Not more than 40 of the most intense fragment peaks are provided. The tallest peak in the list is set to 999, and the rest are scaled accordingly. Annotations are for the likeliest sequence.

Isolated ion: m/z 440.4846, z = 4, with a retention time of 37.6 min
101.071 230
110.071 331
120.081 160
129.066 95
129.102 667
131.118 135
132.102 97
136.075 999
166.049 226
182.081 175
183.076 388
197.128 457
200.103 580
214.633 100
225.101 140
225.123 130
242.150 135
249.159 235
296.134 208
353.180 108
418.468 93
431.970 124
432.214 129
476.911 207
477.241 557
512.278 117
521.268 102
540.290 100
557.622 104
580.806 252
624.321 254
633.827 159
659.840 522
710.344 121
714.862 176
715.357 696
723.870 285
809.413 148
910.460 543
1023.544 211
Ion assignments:
| m/z | ion |
|---|---|
| 101.071 | immonium Q |
| 110.071 | immonium H |
| 136.075 | immonium Y |
| 182.081 | y_1+ |
| 183.076 | b_2-NH3+ |
| 200.103 | b_2+ |
| 242.150 | internal QI |
| 296.134 | internal ASH |
| 512.278 | b_5+ |
| 580.806 | y_9++ |
| 624.321 | y_10++ |
| 659.840 | y_11++ |
| 710.344 | y_5+ |
| 714.862 | y_12-H2O++ |
| 715.357 | y_12-NH3++ |
| 723.870 | y_12++ |
| 809.413 | y_6+ |
| 910.460 | y_7+ |
| 1023.544 | y_8+ |
Interpretation: AQIQASHITVERKDY, probability 99%
Monoisotopic mass: 1757.9060 Da
Precursor error: +1.8 ppm
Matched intensity: 61%
Backbone bonds with an ion: 10 of 14
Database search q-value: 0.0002
Species: Homo sapiens

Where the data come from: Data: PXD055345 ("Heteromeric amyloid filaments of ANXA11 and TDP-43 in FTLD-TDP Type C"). The origin of the sample is Homo sapiens. Experimental condition: material: prefrontal cortex, sarkosyl-insoluble filament extract; clinical group: FTLD-TDP type C; extract: sarkosyl-insoluble, chymotrypsin digest; fraction: 4. The proteins underwent chymotrypsin digestion. Instrument: Q Exactive Plus; fragmentation: HCD.